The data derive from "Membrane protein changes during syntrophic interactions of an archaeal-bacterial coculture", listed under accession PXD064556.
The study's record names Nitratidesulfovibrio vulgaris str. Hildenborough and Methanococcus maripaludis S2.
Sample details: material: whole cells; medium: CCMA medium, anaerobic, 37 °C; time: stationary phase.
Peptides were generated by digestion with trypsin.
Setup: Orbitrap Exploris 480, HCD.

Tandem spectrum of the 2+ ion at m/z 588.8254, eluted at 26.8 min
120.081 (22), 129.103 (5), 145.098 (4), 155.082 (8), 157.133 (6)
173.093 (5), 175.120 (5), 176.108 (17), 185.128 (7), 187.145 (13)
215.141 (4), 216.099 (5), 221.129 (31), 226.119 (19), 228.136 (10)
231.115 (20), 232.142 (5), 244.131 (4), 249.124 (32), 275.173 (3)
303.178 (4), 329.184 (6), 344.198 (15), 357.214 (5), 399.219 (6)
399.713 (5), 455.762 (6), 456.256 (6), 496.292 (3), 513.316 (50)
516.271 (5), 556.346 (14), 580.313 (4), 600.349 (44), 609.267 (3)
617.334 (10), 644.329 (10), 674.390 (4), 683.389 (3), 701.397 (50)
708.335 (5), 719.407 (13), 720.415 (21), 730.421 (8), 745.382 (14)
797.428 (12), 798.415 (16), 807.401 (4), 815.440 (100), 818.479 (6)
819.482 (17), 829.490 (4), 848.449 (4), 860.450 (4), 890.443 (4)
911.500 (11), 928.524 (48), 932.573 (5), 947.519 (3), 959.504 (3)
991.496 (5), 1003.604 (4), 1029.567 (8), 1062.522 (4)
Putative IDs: {"FTINTSPLAGR": "99%"}
Elemental formula: C52H85N15O16 | Mass error: +5.4 ppm | Matched intensity: 70% | Backbone bonds with an ion: 9 of 10 | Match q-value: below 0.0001 | Precursor neutral mass: 1175.636 Da | Order not fixed by the main ion series: P7-L8
Peak annotations: 120.081 is immonium F | 157.133 is internal-LA-CO | 175.120 is y1+ | 185.128 is internal-LA | 187.145 is internal-TI-CO | 215.141 is internal-TI | 216.099 is internal-NT | 221.129 is a2+ | 228.136 is internal-IN | 231.115 is b2-H2O+ | 232.142 is y2+ | 249.124 is b2+ | 303.178 is y3+ | 329.184 is internal-TIN | 344.198 is b3-H2O+ | 399.219 is y8-H2O++ | 399.713 is y8-NH3++ | 455.762 is y9-H2O++ | 456.256 is y9-NH3++ | 496.292 is y5-NH3+ | 513.316 is y5+ | 580.313 is parent-NH3++ | 600.349 is y6+ | 683.389 is y7-H2O+ | 701.397 is y7+ | 797.428 is y8-H2O+ | 798.415 is y8-NH3+ | 815.440 is y8+ | 911.500 is y9-NH3+ | 928.524 is y9+ | 1029.567 is y10+
Further peaks fit a co-eluting peptide: ATALVYPALAGK, charge 2, m/z 587.85; its peaks: 173.093 is b2+ | 244.131 is b3+ | 275.173 is y3+ | 357.214 is b4+ | 556.346 is y6+ | 719.407 is y7+ | 818.479 is y8+